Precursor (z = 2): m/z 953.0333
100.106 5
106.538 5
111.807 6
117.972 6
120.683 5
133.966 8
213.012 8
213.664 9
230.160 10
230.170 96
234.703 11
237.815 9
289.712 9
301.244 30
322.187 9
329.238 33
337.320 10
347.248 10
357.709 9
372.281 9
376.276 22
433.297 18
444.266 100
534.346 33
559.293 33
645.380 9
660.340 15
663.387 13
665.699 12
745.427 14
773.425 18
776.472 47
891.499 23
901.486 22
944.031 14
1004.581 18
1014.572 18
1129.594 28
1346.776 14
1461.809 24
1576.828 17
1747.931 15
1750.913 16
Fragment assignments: 376.28 y1, 433.30 y2, 534.35 y3, 663.39 y4, 776.47 y5, 891.50 y6, 1004.58 y7, 1346.78 y10, 1461.81 y11, 1576.83 y12, 329.24 b1, 444.27 b2, 559.29 b3, 660.34 b4, 773.43 b5, 901.49 b6, 1014.57 b7, 1129.59 b8, 645.38 y4-H2O, 301.24 a1, 745.43 a5, 944.03 precursor-H2O^2+, 230.17 cleaved tag
Assignment: [+229.1629]-VN[+0.9840]DTIQIDLETGK[+229.1629] (confidence 99%)
Chemical formula: C77[13C]8H143N17[15N]2O29
Intensity explained: 79%
Cleavages seen: 12 of 12
Stretches of unproven order: none

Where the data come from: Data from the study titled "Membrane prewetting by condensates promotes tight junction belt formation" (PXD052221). The sample comes from Canis lupus familiaris. Recorded for this sample: strain: MDCK-II. Protease used: trypsin. Spectra from Orbitrap Fusion Lumos.